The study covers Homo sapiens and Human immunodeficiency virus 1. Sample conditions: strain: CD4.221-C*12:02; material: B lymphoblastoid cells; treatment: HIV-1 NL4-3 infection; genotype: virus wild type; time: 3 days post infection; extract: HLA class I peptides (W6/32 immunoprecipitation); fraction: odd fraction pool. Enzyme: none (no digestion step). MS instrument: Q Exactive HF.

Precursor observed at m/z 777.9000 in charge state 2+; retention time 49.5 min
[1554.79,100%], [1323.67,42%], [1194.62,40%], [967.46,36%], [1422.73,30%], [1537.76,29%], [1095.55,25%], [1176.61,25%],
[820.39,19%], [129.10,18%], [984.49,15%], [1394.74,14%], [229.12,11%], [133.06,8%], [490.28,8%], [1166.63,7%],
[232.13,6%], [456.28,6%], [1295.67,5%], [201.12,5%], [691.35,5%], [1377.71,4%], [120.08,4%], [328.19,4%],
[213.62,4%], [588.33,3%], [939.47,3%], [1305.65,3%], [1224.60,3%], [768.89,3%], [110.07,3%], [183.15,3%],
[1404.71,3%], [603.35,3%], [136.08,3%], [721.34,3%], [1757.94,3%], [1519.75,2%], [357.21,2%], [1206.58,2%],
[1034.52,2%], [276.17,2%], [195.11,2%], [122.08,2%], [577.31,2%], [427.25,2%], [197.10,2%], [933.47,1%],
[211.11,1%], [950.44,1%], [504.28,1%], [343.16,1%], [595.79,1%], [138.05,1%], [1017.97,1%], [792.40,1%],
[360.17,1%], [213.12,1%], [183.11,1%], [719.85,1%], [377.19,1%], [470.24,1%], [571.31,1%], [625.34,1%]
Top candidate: GRYISNEFKVEVN - very strong, 99%
Modified residues: none
Elemental formula: C69H107N19O22
Calculated monoisotopic mass: 1553.7838 Da
Mass error: +1.1 ppm
Matched intensity: 80%
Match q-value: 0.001
Precursor neutral mass: 1553.785 Da
Order not shown by the fragments: G1-Y3
Annotated peaks:
1554.79  precursor+
1323.67  b11+
1194.62  b10+
967.46  b8+
1422.73  b12+
1095.55  b9+
1176.61  b10-H2O+
820.39  b7+
1394.74  a12+
229.12  internal VE
133.06  y1+
490.28  b4+
1166.63  a10+
232.13  y2+
456.28  internal KVEV
1295.67  a11+
201.12  internal IS
691.35  b6+
120.08  imm(F)
328.19  internal VEV
588.33  y5+
939.47  a8+
1305.65  b11-H2O+
768.89  precursor-H2O++
136.08  imm(Y)
357.21  internal KVE
276.17  internal FK
577.31  b5+
197.10  b2-NH3+
211.11  internal VE-H2O
950.44  b8-NH3+
504.28  internal EFKV
343.16  y3-H2O+
792.40  a7+
360.17  b3-NH3+
183.11  internal IS-H2O
377.19  b3+
571.31  y5-NH3+